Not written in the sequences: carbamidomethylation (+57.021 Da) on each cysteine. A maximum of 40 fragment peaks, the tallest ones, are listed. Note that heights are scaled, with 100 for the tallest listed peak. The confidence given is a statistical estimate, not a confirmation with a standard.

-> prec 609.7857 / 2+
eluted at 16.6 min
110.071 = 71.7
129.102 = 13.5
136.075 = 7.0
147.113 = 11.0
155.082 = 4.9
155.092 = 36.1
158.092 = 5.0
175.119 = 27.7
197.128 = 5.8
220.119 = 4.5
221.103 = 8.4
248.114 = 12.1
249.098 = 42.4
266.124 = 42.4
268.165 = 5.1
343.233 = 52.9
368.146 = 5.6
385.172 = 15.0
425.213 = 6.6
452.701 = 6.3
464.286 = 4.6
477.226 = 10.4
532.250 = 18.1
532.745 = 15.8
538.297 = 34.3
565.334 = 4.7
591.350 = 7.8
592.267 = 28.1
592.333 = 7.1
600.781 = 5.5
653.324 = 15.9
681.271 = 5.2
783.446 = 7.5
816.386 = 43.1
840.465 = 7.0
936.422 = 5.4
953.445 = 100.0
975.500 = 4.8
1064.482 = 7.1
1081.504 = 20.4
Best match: HQHYDLSYR
Reliability: 0.99
Mods: none
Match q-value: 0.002
Protein: Myomesin-1 (MYOM1, P52179)
Position in protein: 10-18
Protein's organism: Homo sapiens
Neutral mass: 1217.557 Da
Peak identities: y7 (953.445) | imm(H) (110.071) | y6 (816.386) | b2-NH3 (249.098) | b2 (266.124) | y4 (538.297) | y1 (175.119) | y8 (1081.504) | y8-H2O 2+ (532.250) | y5 (653.324) | y8-NH3 2+ (532.745) | b3-H2O (385.172) | b2-H2O (248.114) | y7 2+ (477.226) | y8-NH3 (1064.482) | imm(Y) (136.075) | y3 (425.213) | precursor-H2O 2+ (600.781) | y7-NH3 (936.422) | b5 (681.271) | y1-NH3 (158.092)

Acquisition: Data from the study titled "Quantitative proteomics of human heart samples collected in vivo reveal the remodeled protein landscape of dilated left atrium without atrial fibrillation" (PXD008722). Sample organism: Homo sapiens. The peptides result from digestion with trypsin. Spectra were recorded on Q Exactive using HCD fragmentation.